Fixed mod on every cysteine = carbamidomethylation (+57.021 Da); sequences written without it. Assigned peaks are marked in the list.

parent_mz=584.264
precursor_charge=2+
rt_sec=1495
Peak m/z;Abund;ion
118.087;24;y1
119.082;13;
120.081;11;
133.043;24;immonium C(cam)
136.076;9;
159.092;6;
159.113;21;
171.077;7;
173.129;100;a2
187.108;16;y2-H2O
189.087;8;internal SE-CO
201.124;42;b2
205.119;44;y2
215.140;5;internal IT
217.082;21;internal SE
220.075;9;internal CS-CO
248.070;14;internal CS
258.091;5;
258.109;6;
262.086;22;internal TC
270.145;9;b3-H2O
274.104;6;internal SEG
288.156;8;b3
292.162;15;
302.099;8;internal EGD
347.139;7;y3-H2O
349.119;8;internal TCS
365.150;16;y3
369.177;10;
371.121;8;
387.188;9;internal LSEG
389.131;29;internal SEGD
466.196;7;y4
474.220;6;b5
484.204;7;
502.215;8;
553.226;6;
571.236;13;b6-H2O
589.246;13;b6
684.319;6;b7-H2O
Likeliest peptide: SLSEGDITCSV
Match probability: 99%
Not ruled out: none close
Modified residues: only the fixed ones
Calculated monoisotopic mass: 1166.5125 Da
Explained intensity: 78%
Backbone bonds with an ion: 8 of 10
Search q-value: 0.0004
Source protein: Mucin-5AC (MUC5AC, P98088)
Residues: 723-733
Observed mass: 1166.513 Da

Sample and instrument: Derived from Homo sapiens. Conditions of this sample: material: sputum. The sample was digested using trypsin. These spectra were measured on Q Exactive HF.